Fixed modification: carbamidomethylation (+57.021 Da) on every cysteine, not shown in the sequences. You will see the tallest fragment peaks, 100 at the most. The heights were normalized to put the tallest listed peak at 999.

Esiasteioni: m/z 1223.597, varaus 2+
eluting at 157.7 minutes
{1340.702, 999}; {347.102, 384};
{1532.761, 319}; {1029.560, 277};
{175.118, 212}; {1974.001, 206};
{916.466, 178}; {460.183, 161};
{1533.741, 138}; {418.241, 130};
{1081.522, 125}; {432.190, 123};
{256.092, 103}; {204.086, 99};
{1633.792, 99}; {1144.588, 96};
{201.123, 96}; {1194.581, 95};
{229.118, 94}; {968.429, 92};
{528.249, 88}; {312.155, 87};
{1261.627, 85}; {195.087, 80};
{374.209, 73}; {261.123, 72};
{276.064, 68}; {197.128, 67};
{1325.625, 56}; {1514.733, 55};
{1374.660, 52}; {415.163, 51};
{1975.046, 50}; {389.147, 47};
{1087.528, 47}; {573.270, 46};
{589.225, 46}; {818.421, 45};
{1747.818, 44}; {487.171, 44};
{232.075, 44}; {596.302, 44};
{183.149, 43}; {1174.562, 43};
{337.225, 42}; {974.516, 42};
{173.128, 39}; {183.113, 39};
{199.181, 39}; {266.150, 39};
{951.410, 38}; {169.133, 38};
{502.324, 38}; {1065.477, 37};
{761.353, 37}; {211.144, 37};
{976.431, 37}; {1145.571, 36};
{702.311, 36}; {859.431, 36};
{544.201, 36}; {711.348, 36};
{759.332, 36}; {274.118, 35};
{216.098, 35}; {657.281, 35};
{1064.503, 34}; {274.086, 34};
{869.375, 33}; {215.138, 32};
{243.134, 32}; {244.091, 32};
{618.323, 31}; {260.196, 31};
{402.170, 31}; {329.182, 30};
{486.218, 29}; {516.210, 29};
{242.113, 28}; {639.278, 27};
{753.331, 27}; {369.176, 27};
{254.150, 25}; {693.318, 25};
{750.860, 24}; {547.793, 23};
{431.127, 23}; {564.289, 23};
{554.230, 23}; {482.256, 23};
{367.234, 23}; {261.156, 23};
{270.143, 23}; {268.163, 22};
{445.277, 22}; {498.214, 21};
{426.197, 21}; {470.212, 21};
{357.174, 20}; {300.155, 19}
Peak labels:
260.196,y(2)
502.324,y(4)
916.466,y(8)
1029.560,y(9)
1144.588,y(10)
1340.702,y(12)
232.075,b(2)
347.102,b(3)
460.183,b(4)
573.270,b(5)
702.311,b(6)
759.332,b(7)
432.190,a(4)
300.155,LEG internal
312.155,PVD internal
389.147,CDI internal
486.218,NEEL internal
596.302,PVDLGN internal
Candidates:
1. ACDILEGM[+15.9949]SIPVDLGNNEELIK [almost certain, 99%]
Modifications: oxidation on M8
Formula: C103H172N26O38S2
Calculated monoisotopic mass: 2445.1767 Da
Bonds covered: 12 of 21
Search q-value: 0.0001
Source protein: T-complex protein 1 subunit delta (G4VHD9)
Position in protein: 142-163
Organism: Schistosoma mansoni
Neutral mass: 2445.179 Da
Residues the ladder does not order: A1-C2, M8-I10, P11-V12, G15-E18, E19-L20, I21-K22

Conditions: Sample organism: Schistosoma mansoni. Experimental condition: material: male head; time: adult, 45 days after mouse infection; sex: male. Digested with trypsin.